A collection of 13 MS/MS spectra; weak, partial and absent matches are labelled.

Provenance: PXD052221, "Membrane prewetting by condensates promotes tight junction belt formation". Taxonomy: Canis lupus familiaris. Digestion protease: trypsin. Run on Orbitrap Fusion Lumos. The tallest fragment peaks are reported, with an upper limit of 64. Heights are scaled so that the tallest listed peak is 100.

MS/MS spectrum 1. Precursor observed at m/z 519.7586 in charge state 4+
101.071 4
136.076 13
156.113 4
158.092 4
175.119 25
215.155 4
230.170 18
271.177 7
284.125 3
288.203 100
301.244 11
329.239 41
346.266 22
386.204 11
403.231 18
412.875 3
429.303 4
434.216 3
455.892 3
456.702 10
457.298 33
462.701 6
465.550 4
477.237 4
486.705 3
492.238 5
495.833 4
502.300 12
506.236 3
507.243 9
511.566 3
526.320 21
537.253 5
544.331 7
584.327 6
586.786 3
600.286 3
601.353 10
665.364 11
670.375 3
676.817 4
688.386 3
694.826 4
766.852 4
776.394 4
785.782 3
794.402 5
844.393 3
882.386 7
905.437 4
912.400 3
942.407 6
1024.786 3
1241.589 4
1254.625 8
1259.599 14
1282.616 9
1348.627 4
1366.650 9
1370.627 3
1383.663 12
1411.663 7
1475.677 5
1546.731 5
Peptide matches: not identified

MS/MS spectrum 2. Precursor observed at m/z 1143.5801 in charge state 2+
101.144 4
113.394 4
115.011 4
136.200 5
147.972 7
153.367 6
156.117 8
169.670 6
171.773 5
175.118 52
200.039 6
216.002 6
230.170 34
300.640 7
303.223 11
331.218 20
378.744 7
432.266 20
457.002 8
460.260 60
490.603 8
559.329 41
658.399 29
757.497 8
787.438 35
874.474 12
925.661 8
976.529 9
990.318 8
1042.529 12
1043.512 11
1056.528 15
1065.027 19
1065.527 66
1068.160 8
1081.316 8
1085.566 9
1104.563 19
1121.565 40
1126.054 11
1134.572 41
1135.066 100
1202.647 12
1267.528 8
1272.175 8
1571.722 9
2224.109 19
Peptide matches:
  (+229.16)-TEVVESTQVYTEEETRR with an M+1 precursor [firm]
Chemical formula: C93[13C]4H158N25[15N]O37; Theoretical neutral mass: 2284.1386 Da; Species: Canis lupus; Residues the ladder does not order: T7-V9, Y10-E14, T15-R16
Peak labels:
y1	175.118
y3	432.266
b1	331.218
b2	460.260
b3	559.329
b4	658.399
b5	787.438
b6	874.474
b9	1202.647
b8-H2O	1085.566
a1	303.223
precursor-NH3++	1134.572
cleaved tag	230.170
precursor-NH3++ M+1	1135.066

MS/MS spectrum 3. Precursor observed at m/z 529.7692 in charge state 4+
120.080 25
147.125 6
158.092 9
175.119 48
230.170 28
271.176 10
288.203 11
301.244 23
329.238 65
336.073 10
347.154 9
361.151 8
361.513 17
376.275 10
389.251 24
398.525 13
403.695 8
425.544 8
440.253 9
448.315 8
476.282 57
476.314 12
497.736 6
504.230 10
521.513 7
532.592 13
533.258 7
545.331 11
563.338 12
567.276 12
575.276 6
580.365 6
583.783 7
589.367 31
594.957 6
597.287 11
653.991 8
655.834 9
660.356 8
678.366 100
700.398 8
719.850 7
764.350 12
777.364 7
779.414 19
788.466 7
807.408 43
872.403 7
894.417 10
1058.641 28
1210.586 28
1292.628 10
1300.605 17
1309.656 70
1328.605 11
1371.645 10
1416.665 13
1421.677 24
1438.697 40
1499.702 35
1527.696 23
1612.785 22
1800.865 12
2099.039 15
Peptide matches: no reliable match

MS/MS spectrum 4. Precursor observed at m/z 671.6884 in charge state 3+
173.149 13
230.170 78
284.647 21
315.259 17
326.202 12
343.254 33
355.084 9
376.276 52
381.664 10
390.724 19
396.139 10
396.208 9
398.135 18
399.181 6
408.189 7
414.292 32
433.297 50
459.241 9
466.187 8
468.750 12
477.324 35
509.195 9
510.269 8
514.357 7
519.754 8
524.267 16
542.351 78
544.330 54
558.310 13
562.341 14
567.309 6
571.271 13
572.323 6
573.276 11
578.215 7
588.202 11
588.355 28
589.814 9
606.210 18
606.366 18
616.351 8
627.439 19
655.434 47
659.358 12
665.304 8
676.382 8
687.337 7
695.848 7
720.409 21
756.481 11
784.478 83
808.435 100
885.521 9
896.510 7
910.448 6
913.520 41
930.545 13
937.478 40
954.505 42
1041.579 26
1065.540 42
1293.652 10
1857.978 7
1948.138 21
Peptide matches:
  (+229.16)-IAQLEEQLDNETK(+229.16) plus an aluminium ion in place of three protons (+23.958 Da), site not determined [good]
Species: Canis lupus
Peak labels:
y1	376.276
y2	477.324
y3	606.366
y4	720.409
b1	343.254
b2	414.292
b3	542.351
b4	655.434
b5	808.435
b6	937.478
b7	1065.540
b9	1293.652
y3-H2O	588.355
a1	315.259
a3	514.357
a4	627.439
AQLE(+23.96) internal	466.187
cleaved tag	230.170

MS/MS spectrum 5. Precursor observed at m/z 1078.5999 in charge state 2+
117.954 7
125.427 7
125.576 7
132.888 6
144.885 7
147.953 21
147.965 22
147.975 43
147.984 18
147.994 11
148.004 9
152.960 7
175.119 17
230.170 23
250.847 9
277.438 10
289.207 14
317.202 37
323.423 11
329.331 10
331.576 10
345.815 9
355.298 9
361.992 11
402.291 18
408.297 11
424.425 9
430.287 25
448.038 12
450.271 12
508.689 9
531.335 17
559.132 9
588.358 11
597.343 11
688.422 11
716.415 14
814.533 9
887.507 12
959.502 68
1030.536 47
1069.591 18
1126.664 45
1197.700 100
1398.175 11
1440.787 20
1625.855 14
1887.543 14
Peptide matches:
  (+229.16)-SITGQGADAPPVGVFIIER [good]
Chemical formula: C94[13C]4H159N24[15N]O29; Theoretical neutral mass: 2155.1840 Da; Mass error: +0.6 ppm; Species: Canis lupus; Residues the ladder does not order: G6-D8, P10-E18
Peak labels:
y1	175.119
y10	1126.664
y11	1197.700
y14	1440.787
y16	1625.855
b1	317.202
b2	430.287
b3	531.335
b4	588.358
b5	716.415
b8	959.502
b9	1030.536
a1	289.207
a2	402.291
a5	688.422
precursor-H2O++	1069.591
PPVGV internal	450.271
PPVGVF internal	597.343
cleaved tag	230.170

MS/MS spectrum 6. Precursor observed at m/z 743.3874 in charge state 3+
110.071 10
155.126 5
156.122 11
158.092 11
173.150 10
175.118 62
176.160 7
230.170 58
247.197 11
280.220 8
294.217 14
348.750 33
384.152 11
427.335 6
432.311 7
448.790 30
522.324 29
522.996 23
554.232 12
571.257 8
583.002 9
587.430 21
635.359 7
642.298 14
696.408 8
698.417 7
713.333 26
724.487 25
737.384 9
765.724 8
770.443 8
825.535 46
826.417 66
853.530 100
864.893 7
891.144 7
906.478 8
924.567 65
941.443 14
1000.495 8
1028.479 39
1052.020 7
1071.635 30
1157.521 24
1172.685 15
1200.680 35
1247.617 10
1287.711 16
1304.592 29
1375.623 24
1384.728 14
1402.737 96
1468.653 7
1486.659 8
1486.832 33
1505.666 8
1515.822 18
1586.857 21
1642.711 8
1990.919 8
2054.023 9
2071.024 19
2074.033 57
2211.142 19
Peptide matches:
  (+229.16)-K(+229.16)HEAFESDLAAH(+15.99)QDR [fair]
Peak labels:
y1	175.118
y4	571.257
y5	642.298
y6	713.333
y7	826.417
y8	941.443
y9	1028.479
y10	1157.521
y11	1304.592
y12	1375.623
b1	587.430
b1++	294.217
b2	724.487
b3	853.530
b4	924.567
b5	1071.635
b6	1200.680
b7	1287.711
b8	1402.737
b9	1515.822
b10	1586.857
b14	2054.023
y1-NH3	158.092
y4-NH3	554.232
y13-H2O	1486.659
b7-H2O++	635.359
b8-H2O	1384.728
a3	825.535
a6	1172.685
precursor-H2O+++	737.384
imm. H	110.071
cleaved tag	230.170

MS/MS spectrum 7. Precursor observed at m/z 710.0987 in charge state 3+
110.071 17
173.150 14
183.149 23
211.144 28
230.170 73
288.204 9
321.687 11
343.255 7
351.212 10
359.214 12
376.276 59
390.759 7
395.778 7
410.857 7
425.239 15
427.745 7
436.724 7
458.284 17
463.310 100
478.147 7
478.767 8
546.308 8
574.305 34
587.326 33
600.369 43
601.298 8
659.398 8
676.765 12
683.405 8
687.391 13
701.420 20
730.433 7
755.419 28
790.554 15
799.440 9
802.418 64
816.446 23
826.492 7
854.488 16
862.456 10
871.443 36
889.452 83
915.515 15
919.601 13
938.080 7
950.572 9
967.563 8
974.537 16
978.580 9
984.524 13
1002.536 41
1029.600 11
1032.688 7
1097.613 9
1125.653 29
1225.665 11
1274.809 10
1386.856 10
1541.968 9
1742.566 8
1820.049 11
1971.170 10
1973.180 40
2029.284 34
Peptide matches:
  (+229.16)-K(+100.02)EPAVLELEGK(+229.16)K(+229.16) [good]
Chemical formula: C88[13C]12H169N18[15N]3O28; Theoretical neutral mass: 2127.2760 Da; Mass error: -0.8 ppm; Species: Canis lupus; Residues the ladder does not order: P3-A4, G10-K11
Peak labels:
y1	376.276
y3	790.554
y3++	395.778
y4	919.601
y5	1032.688
y7	1274.809
y10	1541.968
b1	458.284
b2	587.326
b4	755.419
b5	854.488
b5++	427.745
b6	967.563
a5	826.492
cleaved tag	230.170

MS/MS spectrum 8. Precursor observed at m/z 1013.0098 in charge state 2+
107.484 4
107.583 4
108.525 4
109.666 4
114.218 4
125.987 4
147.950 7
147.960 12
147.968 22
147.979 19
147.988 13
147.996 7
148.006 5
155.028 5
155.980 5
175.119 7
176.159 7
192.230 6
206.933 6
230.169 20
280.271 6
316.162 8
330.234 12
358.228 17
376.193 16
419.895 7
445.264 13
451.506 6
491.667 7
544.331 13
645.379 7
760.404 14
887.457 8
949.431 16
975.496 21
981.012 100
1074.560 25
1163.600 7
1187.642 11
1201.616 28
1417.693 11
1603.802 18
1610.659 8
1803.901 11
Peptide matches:
  (+229.16)-QSVTDTNVILSM(+15.99)DNSR [firm]
Chemical formula: C79[13C]4H142N23[15N]O32S; Theoretical neutral mass: 2024.0047 Da; Mass error: +0.2 ppm; Species: Homo sapiens; Residues the ladder does not order: T6-N7, L10-D13, N14-S15
Peak labels:
y1	175.119
y3	376.193
b1	358.228
b2	445.264
b3	544.331
b4	645.379
b5	760.404
b7	975.496
b8	1074.560
b9	1187.642
y8-CH4SO	887.457
y11-CH4SO	1201.616
y13-CH4SO	1417.693
y15-CH4SO	1603.802
a1	330.234
precursor-CH4SO++	981.012
cleaved tag	230.169

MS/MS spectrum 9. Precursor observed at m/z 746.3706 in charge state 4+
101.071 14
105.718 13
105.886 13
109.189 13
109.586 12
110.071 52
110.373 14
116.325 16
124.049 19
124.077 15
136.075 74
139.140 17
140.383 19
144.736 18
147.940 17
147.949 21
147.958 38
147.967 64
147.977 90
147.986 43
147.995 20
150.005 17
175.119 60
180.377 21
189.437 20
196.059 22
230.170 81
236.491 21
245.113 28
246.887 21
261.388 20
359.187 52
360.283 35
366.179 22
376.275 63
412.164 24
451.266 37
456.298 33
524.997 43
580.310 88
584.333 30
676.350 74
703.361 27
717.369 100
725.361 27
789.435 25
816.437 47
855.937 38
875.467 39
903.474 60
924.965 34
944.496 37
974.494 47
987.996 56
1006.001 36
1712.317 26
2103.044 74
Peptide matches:
  (+229.16)-IW(+31.99)DLNM(+15.99)ENRPVETYQVHEYLR [fair]
  (+229.16)-IW(+31.99)DLNMENRP(+15.99)VETYQVHEYLR [speculative]
Same sequence; the site is what is uncertain.
Species: Canis lupus
Peak labels (top candidate):
y1	175.119
y3	451.266
y4	580.310
y5	717.369
y5++	359.187
y6	816.437
y7	944.496
b3	676.350
b4	789.435
b5	903.474
b9++	725.361
b15-CH4SO	2103.044
VHE internal	366.179
imm. Q	101.071
imm. H	110.071
imm. Y	136.075
cleaved tag	230.170

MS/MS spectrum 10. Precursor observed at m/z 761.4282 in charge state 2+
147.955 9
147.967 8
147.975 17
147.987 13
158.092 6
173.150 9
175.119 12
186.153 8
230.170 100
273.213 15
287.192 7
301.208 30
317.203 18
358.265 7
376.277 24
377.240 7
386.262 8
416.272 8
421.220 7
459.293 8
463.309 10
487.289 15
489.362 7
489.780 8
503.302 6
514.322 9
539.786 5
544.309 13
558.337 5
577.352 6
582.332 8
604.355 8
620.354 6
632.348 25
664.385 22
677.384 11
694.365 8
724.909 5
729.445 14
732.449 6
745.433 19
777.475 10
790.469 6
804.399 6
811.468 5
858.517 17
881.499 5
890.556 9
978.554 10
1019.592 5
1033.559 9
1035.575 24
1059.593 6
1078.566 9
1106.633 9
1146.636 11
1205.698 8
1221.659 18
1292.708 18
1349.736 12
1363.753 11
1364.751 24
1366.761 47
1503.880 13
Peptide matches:
  (+229.16)-AWGPGLH(+15.99)GGIVGR [good]
Chemical formula: C66[13C]4H109N20[15N]O17; Theoretical neutral mass: 1520.8415 Da; Mass error: +0.2 ppm; Species: Canis lupus; Residues the ladder does not order: G5-L6, I10-G12
Peak labels:
y1	175.119
y6	558.337
y9	881.499
y10	978.554
y10++	489.780
y11	1035.575
y12	1221.659
b1	301.208
b2	487.289
b3	544.309
b6	811.468
b9	1078.566
b9++	539.786
y1-NH3	158.092
y7-NH3	694.365
a1	273.213
a2	459.293
PGLH(+15.99) internal	421.220
cleaved tag	230.170

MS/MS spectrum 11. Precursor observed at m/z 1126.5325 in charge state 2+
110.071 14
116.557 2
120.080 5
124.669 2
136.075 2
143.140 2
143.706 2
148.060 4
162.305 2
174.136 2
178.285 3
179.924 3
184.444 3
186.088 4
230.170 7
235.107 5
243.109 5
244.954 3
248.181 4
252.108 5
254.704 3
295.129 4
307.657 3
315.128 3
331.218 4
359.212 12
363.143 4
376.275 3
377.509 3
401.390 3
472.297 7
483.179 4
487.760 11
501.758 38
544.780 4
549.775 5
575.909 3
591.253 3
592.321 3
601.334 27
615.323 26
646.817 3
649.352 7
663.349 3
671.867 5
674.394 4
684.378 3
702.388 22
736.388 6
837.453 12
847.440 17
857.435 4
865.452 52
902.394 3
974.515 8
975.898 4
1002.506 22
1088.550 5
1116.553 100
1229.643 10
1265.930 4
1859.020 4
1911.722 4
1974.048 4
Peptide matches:
  (+229.16)-EIETYHNLLEGGQEDFE [firm]
Chemical formula: C96[13C]4H147N22[15N]O36; Theoretical neutral mass: 2251.0484 Da; Mass error: +0.9 ppm; Species: Homo sapiens; Residues the ladder does not order: G11-Q13, E14-D15
Peak labels:
y1	148.060
y2	295.129
b1	359.212
b2	472.297
b3	601.334
b4	702.388
b5	865.452
b6	1002.506
b7	1116.553
b8	1229.643
b8++	615.323
b9++	671.867
b10++	736.388
b13++	857.435
b4-H2O	684.378
b5-H2O	847.440
b9-NH3++	663.349
a1	331.218
a4	674.394
a5	837.453
a6	974.515
GQ internal	186.088
GGQ internal	243.109
HN internal	252.108
GQE internal	315.128
imm. H	110.071
imm. F	120.080
imm. Y	136.075
cleaved tag	230.170

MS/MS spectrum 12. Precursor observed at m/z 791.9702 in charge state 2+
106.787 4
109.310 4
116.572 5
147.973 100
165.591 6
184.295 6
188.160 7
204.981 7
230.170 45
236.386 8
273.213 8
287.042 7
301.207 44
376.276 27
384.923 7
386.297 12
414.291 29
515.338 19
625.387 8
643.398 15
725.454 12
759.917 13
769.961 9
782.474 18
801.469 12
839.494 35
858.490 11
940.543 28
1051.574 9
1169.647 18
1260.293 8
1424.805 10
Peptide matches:
  (+229.16)-ALTQTGGPH(+15.99)VK(+229.16) [tentative]
  (+229.16)-ALTQTGGP(+15.99)HVK(+229.16) [speculative]
Same sequence; the site is what is uncertain.
Peak labels (top candidate):
y1	376.276
y4	725.454
y5	782.474
y6	839.494
y7	940.543
y9	1169.647
b1	301.207
b2	414.291
b3	515.338
b4	643.398
b6	801.469
b7	858.490
y8-NH3	1051.574
b4-H2O	625.387
a1	273.213
a2	386.297
cleaved tag	230.170

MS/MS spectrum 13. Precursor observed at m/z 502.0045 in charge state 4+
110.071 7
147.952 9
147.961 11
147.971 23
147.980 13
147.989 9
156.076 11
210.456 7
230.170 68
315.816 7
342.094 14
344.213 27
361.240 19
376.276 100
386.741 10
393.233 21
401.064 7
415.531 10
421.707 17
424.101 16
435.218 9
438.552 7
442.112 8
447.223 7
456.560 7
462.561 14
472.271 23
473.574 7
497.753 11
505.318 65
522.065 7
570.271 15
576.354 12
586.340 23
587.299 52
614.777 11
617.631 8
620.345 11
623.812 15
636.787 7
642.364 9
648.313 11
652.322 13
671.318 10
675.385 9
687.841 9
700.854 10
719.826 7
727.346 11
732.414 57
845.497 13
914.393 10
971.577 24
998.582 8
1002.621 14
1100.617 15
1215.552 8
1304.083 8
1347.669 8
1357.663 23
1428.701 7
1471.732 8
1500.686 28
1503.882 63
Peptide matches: unassigned